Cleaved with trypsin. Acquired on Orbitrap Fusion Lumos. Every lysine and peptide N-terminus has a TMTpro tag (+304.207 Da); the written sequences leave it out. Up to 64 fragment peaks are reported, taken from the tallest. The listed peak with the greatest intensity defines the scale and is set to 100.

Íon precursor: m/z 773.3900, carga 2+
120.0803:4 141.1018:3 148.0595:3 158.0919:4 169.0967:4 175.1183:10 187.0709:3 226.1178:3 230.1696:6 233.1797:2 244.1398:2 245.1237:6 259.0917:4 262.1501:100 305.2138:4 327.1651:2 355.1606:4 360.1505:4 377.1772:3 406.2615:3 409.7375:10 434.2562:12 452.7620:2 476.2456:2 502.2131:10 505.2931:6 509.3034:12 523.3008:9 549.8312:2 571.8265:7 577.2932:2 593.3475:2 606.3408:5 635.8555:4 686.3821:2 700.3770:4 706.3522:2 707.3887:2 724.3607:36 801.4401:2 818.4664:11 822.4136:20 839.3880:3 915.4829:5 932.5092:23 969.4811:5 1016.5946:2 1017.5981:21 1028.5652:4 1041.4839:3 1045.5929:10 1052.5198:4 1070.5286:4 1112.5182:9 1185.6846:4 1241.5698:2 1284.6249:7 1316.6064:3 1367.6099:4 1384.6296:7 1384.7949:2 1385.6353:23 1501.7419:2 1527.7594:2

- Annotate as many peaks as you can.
  262.15 is y2 | 724.36 is y6 | 822.41 is b5 | 434.26 is b1 | 175.12 is y1 | 1112.52 is y10 | 1284.62 is b9 | 505.29 is b2 | 245.12 is y2-NH3 | 969.48 is b6 | 606.34 is b3 | 158.09 is y1-NH3 | 120.08 is imm F | 1052.52 is b7-H2O | 1070.53 is b7 | 305.21 is whole tag | 360.15 is y3-NH3 | 377.18 is y3 | 406.26 is a1 | 1041.48 is y9 | 839.39 is y7 | 577.29 is y5 | 244.14 is y2-H2O | 476.25 is y4 | 707.39 is b4 | 706.35 is y6-H2O

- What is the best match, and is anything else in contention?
  EATTDFTVDSR
How sure: 99%

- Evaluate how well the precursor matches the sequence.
  Theoretical m/z = 773.3894, thus error = +0.7 ppm.

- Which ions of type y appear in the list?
  y1, y2, y3, y4, y5, y6, y7, y9 and y10.